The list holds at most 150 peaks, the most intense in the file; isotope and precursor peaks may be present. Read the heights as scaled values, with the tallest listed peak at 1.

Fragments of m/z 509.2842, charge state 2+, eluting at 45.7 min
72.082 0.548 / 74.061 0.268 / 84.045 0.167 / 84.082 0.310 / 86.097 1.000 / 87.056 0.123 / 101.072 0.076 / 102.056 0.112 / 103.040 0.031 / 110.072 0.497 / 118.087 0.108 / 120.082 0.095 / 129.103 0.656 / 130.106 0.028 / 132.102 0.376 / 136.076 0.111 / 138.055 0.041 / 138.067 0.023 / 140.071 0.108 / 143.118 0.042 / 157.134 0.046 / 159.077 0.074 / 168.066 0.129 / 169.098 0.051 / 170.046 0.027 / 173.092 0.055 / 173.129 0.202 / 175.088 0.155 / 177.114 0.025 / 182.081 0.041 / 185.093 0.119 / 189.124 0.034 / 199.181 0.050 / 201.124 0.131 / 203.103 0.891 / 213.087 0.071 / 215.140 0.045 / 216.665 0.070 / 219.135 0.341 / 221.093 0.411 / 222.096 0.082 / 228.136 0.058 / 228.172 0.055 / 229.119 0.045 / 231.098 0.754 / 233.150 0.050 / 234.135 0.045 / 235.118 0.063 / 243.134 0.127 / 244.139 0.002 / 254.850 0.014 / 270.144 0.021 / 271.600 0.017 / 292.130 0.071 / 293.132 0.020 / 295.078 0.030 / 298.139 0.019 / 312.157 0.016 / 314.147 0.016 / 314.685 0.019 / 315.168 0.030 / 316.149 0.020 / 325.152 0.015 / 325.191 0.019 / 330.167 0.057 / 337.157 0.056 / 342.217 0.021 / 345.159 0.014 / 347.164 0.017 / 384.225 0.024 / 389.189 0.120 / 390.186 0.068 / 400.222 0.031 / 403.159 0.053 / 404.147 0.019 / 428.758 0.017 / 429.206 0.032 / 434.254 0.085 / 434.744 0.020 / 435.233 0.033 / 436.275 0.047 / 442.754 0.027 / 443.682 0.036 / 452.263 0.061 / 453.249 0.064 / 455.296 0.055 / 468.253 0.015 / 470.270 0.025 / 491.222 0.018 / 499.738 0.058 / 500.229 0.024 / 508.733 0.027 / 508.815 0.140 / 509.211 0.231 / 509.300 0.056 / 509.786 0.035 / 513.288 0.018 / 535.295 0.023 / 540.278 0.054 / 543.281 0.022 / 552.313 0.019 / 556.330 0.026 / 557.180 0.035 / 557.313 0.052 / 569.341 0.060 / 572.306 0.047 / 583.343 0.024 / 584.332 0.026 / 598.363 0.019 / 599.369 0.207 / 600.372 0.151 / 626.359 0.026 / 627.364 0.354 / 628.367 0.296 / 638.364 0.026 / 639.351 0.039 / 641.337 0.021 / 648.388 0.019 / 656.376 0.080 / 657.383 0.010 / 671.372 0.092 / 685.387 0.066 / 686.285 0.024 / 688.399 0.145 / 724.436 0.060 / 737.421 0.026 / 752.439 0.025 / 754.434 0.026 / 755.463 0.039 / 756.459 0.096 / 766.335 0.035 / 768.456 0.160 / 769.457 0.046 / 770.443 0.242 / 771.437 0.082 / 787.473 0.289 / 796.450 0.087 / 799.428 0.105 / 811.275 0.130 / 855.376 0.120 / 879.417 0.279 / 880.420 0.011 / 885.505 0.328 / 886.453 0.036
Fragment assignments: y1 132.10 | y2 219.14 | y6 688.40 | y7 787.47 | b2 231.10 | b3 330.17 | b5 572.31 | b6 685.39 | b7 799.43 | b7 2+ 400.22 | b8 886.45 | y2-H2O 201.12 | y3-H2O 315.17 | y3-NH3 316.15 | y5-NH3 543.28 | y6-NH3 671.37 | y7-NH3 770.44 | b2-H2O 213.09 | b3-H2O 312.16 | a1 74.06 | a2 203.10 | a7 771.44 | internal NL 228.14 | internal VK 228.17 | internal EV 229.12 | internal VKN 342.22 | internal VKNL 455.30 | internal KNLN 470.27 | Imm-V 72.08 | Imm-E-H2O 84.05 | Imm-K-NH3 84.08 | Imm-L/I 86.10 | Imm-N 87.06 | Imm-E 102.06
Possible sequences: {"TEVKNLNSI": "99%"}
Formula: C43H76N12O16 | Mass error: +3.6 ppm | Backbone bonds with an ion: 6 of 8 | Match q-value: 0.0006 | Protein: Glutamyl-tRNA(Gln) amidotransferase subunit B, mitochondrial (GATB, O75879) | Position in protein: 277-285

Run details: Source organism: Homo sapiens. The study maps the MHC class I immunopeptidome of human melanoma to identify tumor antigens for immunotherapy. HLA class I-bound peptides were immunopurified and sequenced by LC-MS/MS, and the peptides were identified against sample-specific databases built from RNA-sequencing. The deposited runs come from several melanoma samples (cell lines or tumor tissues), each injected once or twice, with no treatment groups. Experimental condition: extract: MHC class I immunoprecipitated peptides. Protease digestion: not performed. Mass spectrometer: orbitrap.